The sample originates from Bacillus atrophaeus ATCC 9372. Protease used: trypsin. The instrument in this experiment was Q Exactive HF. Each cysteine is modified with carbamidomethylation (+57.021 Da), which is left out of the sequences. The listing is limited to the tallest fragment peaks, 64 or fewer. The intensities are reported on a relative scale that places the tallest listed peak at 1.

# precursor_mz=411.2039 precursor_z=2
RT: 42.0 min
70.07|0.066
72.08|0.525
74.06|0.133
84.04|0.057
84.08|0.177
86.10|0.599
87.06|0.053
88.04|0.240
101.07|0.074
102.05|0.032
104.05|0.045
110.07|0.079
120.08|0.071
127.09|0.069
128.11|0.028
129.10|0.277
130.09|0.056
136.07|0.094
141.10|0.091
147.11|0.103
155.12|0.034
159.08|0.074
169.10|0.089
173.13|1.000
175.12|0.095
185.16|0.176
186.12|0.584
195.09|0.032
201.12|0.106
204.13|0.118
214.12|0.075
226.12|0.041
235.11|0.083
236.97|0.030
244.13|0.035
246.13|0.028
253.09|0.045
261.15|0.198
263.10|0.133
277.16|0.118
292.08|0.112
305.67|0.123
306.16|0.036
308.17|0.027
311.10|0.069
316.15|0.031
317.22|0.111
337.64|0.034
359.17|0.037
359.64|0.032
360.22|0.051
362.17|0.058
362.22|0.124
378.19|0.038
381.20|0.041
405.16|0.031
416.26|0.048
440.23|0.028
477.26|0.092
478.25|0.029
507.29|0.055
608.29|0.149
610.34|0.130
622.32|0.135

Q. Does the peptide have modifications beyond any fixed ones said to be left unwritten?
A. None.

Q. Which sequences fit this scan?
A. NVMCIGK (prob. 0.99)

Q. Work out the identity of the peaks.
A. 86.10 -> immonium L/I | 186.12 -> a2 | 72.08 -> immonium V | 129.10 -> y1-H2O | 84.08 -> immonium K-NH3 | 608.29 -> y5 | 204.13 -> y2 | 317.22 -> y3 | 147.11 -> y1 | 477.26 -> y4 | 214.12 -> b2 | 130.09 -> y1-NH3 | 87.06 -> a1 | 104.05 -> immonium M | 405.16 -> internal MCI

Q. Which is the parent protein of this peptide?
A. Catabolic enzyme (BATR1942_02990, A0ABM5LUX2), residues 93 to 99.

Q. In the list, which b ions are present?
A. b2.

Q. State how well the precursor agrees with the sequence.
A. The calculated m/z comes out at 411.2040, for an error of -0.3 ppm.

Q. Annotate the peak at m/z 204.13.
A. At m/z 204.13: y2, corresponding to the last 2 residues (GK), charge 1+.